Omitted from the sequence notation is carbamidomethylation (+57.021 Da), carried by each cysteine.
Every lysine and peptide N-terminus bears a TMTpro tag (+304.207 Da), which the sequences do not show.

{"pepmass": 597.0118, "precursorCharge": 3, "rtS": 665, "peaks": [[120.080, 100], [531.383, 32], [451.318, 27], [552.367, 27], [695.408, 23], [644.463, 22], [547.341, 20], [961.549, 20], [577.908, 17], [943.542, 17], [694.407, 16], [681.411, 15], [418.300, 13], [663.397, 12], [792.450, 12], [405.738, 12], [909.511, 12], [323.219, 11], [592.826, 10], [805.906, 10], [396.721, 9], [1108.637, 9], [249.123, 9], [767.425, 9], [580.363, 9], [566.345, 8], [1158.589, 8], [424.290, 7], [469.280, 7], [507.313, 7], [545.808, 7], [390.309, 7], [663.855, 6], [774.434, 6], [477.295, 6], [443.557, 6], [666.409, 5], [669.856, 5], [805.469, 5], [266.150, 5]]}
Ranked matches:
1. LLLDDSFETK: high, 99%
Molecular formula: C69[13C]14H135N13[15N]4O25
Calculated monoisotopic mass: 1788.0166 Da
Precursor mass error: -1.7 ppm
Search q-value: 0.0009
Source protein: Phosphatidylinositol 4-phosphate 3-kinase C2 domain-containing subunit alpha (PIK3C2A, O00443)
Taxon: Homo sapiens
Measured neutral mass: 1788.014 Da
Fragment annotation: y1 451.318 | y2 552.367 | y3 681.411 | b1 418.300 | b2 531.383 | b3 644.463 | b6 961.549 | b7 1108.637 | y3-H2O 663.397 | y4-H2O++ 405.738 | b6-H2O 943.542 | a1 390.309 | imm(F) 120.080

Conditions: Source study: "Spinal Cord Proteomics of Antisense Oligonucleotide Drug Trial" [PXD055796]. The origin of the sample is Homo sapiens. Experimental condition: run type: fraction series; material: spinal cord tissue; extract: high-pH reversed-phase peptide fraction; fraction: 86. Protease for the digest: trypsin. Mass spectrometer: Orbitrap Astral. Fragmentation method: HCD.